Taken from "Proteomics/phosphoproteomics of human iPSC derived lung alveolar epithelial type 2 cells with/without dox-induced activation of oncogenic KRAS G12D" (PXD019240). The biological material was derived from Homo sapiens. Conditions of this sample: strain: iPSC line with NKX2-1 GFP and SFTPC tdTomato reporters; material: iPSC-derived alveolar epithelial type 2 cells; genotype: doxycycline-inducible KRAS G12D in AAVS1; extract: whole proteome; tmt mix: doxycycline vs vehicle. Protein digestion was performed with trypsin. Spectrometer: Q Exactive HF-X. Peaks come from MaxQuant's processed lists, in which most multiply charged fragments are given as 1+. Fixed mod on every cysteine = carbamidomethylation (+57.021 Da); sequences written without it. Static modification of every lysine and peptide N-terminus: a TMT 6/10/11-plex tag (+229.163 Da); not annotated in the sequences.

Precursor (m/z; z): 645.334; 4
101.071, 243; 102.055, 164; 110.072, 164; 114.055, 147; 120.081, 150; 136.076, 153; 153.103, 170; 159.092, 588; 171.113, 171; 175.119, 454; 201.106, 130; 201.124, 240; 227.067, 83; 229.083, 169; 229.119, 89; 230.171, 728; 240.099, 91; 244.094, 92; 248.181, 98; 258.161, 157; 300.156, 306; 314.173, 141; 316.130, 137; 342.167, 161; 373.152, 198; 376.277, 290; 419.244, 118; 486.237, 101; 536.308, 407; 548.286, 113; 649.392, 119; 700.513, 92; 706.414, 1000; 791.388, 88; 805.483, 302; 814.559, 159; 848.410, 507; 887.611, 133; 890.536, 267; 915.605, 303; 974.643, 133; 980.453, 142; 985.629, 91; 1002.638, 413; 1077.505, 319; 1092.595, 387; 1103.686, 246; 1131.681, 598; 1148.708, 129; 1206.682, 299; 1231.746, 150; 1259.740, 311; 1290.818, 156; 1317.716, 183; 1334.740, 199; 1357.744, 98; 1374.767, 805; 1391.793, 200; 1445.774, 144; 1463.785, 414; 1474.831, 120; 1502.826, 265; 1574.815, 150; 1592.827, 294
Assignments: Imm-Q at 101.071; Imm-E at 102.055; Imm-W at 159.092; y1 at 175.119; tag ion at 230.171; internal-GWE at 373.152; y3 at 419.244; y4 at 548.286; b2 at 700.513; y6 at 791.388; b3 at 814.559; y7 at 848.410; a4 at 887.611; b4 at 915.605; a5 at 974.643; b5 at 1002.638; a6 at 1103.686; b6 at 1131.681; a7 at 1231.746; b7 at 1259.740; b8-NH3 at 1357.744; b8 at 1374.767; a9 at 1474.831; b9 at 1502.826
Likeliest peptide: LKNTSEQDQPMGGWEMIR
Estimated confidence: 99%
Also possible: none close
PTMs: only the fixed ones; Calculated monoisotopic mass: 2577.3085 Da; Explained intensity: 45%; Backbone bonds with an ion: 13 of 17; Source protein: Lamin-B1 (LMNB1, P20700); Residues: 456-473; Protein's organism: Homo sapiens; Observed mass: 2577.307 Da